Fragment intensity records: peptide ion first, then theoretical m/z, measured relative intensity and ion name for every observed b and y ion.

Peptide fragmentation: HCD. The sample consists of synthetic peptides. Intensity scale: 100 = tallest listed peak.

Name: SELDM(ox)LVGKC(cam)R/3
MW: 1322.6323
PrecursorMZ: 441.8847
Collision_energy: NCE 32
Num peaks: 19
175.1190 13 y1
217.0819 44 b2
260.6367 4 y4++
310.1709 6 y5++
330.1660 1 b3
335.1496 12 y2
366.7129 8 y6++
440.2306 22 y7++
445.1929 1 b4
463.2446 8 y3
497.7440 31 y8++
520.2661 100 y4
554.2861 34 y9++
592.2283 1 b5
618.8074 2 y10++
619.3344 61 y5
732.4185 28 y6
879.4539 4 y7
994.4808 3 y8

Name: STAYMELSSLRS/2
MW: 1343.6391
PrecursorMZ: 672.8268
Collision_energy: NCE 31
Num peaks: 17
106.0499 1 y1
189.0870 14 b2
260.1241 21 b3
262.1510 6 y2
375.2350 6 y3
423.1874 11 b4
461.7368 2 y8++
462.2671 20 y4
549.2991 51 y5
554.2279 3 b5
662.3832 55 y6
683.2705 2 b6
791.4258 85 y7
796.3546 1 b7
922.4662 100 y8
1085.5295 54 y9
1156.5667 38 y10

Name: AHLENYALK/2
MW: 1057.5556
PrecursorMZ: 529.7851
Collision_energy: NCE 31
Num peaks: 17
147.1128 35 y1
209.1033 100 b2
226.1186 5 b4++
260.1969 14 y2
283.1401 2 b5++
322.1874 20 b3
331.2340 7 y3
364.6718 3 b6++
400.1903 4 b7++
451.2299 3 b4
494.2665 63 y8++
608.3402 7 y5
728.3362 12 b6
737.3828 29 y6
799.3734 17 b7
850.4669 78 y7
912.4574 9 b8

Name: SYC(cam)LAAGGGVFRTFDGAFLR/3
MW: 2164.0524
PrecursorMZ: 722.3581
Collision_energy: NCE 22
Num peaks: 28
175.1190 1 y1
251.1026 18 b2
411.1333 38 b3
435.2714 1 y3
524.2173 14 b4
541.7907 2 y9++
563.3300 7 y5
595.2545 13 b5
615.3250 4 y10++
620.3006 2 b12++
664.8591 2 y11++
666.2916 10 b6
670.8244 1 b13++
678.3569 5 y6
693.3699 9 y12++
721.8806 17 y13++
744.3586 1 b14++
750.3913 78 y14++
780.3345 1 b8
785.9099 84 y15++
801.8721 1 b15++
821.4285 100 y16++
825.4254 2 y7
877.9705 52 y17++
926.4730 2 y8
936.4244 1 b10
957.9858 43 y18++
1083.4928 1 b11

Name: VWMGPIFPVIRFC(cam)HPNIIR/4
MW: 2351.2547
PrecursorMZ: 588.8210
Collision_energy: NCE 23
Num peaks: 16
175.1190 5 y1
286.1550 57 b2
417.1955 6 b3
474.2169 6 b4
507.9539 2 y12+++
556.9767 2 y13+++
627.0223 52 y15+++
646.0295 72 y16+++
663.3666 2 y10++
689.7096 100 y17+++
712.9008 58 y11++
751.7360 3 y18+++
761.4272 41 y12++
834.9614 23 y13++
940.0298 5 y15++
968.5405 3 y16++

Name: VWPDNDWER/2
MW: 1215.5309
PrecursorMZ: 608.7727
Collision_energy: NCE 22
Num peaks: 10
175.1190 1 y1
286.1550 47 b2
383.2078 1 b3
466.1989 67 y7++
490.2408 1 y3
559.2385 8 y8++
719.3107 2 y5
834.3376 2 y6
913.3839 1 b7
931.3904 100 y7

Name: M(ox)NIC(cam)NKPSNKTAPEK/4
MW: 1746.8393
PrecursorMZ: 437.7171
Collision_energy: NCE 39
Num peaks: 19
147.1128 38 y1
187.1077 7 y3++
225.1342 2 y6+++
262.0856 12 b2
273.1501 2 y5++
276.1554 16 y2
324.5101 2 y9+++
373.2082 100 y3
375.1697 10 b3
437.7351 4 y8++
444.2453 31 y4
486.2614 12 y9++
545.2930 21 y5
550.3090 4 y10++
673.3879 5 y6
687.3457 3 y12++
787.4308 4 y7
874.4629 8 y8
971.5156 17 y9

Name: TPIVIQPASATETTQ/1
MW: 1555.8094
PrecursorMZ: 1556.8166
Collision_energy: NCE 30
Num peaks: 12
147.0764 5 y1
199.1077 5 b2
248.1241 4 y2
312.1918 44 b3
411.2602 82 b4
524.3442 47 b5
652.4028 52 b6
820.4927 9 b8
905.4211 100 y9
907.5247 6 b9
978.5618 7 b10
1033.4796 12 y10

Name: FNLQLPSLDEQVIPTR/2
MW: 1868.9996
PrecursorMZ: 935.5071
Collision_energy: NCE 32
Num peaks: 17
175.1190 3 y1
262.1186 32 b2
373.2194 26 y3
375.2027 18 b3
486.3035 3 y4
503.2613 8 b4
616.3453 5 b5
627.8381 3 y11++
684.3801 2 y12++
713.4304 4 y6
842.4730 9 y7
957.5000 4 y8
1070.5841 2 y9
1157.6161 6 y10
1254.6688 100 y11
1367.7529 18 y12
1495.8115 4 y13

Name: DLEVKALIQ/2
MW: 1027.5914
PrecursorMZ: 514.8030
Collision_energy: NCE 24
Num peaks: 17
147.0764 100 y1
229.1183 63 b2
260.1605 26 y2
358.1609 40 b3
373.2445 2 y3
400.7475 5 y7++
441.7684 1 b8++
444.2816 3 y4
457.2293 13 b4
457.2895 2 y8++
572.3766 31 y5
585.3243 2 b5
656.3614 6 b6
671.4450 52 y6
769.4454 36 b7
800.4876 88 y7
882.5295 62 b8

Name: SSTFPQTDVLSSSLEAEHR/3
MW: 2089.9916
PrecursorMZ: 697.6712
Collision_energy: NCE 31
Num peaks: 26
175.0713 7 b2
175.1190 13 y1
276.1190 9 b3
312.1779 13 y2
377.6957 1 y6++
423.1874 2 b4
441.2205 6 y3
464.7278 2 y8++
508.2438 5 y9++
512.2576 16 y4
564.7858 2 y10++
641.3002 21 y5
671.8335 4 y12++
722.3574 9 y13++
754.3842 9 y6
786.3867 6 y14++
834.9130 100 y15++
841.4163 11 y7
908.4472 10 y16++
928.4483 19 y8
1015.4803 37 y9
1076.5259 10 b10
1128.5643 26 y10
1227.6328 7 y11
1342.6598 6 y12
1443.7074 16 y13

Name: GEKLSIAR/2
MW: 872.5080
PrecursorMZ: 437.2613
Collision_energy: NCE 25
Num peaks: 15
175.1190 7 y1
187.0713 11 b2
246.1561 6 y2
258.1448 1 b5++
315.1663 8 b3
344.2292 80 y6++
359.2401 9 y3
408.7505 6 y7++
428.2504 43 b4
446.2722 96 y4
515.2824 4 b5
559.3562 100 y5
628.3665 1 b6
687.4512 24 y6
699.4036 1 b7